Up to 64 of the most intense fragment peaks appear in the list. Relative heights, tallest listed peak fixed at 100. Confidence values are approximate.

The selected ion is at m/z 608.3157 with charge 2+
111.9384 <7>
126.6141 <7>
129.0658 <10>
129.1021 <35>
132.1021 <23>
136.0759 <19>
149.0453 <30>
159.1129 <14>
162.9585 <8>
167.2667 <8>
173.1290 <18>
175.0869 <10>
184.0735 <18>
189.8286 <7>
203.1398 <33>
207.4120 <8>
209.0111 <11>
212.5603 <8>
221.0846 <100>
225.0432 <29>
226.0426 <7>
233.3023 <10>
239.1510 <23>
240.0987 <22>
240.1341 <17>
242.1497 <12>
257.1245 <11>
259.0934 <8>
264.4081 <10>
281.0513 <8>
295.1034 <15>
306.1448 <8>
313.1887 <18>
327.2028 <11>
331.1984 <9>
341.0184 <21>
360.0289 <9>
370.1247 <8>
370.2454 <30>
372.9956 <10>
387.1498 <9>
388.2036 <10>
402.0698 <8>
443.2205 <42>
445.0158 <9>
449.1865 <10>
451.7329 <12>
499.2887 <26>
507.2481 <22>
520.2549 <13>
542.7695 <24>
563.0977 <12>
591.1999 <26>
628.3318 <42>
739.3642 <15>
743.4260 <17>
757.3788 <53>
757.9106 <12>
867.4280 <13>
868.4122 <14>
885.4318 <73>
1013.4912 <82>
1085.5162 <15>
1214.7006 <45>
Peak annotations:
y1 +L 132.10
y2 +A 203.14
y3 +Q 331.20
b3 +KQL 370.25
b4 +E 499.29
b5 +E 628.33
b6 +E 757.38
b7 +Q 885.43
b7^2 443.22
b8 +Q 1013.49
b8^2 507.25
b9^2 +A 542.77
y3-H2O 313.19
b2-H2O 239.15
b2-NH3 240.13
b6-H2O 739.36
b7-H2O 867.43
b7-NH3 868.41
internal QL 242.15
internal QQ 257.12
internal EE 259.09
internal EEQ 387.15
Assignment: KQLEEEQQAL
ID confidence: confident, 99%
Formula: C51H86N14O20; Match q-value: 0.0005; Protein match: Tropomyosin beta chain (TPM2, P07951); Taxon: Homo sapiens; Observed mass: 1214.617 Da

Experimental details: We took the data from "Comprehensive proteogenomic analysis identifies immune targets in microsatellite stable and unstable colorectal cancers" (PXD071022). Species: Homo sapiens. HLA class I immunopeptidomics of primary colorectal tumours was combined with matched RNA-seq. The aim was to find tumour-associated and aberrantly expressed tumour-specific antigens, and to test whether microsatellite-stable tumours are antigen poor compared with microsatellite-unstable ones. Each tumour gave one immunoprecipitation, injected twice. Protease: none. The instrument used was Orbitrap Ascend.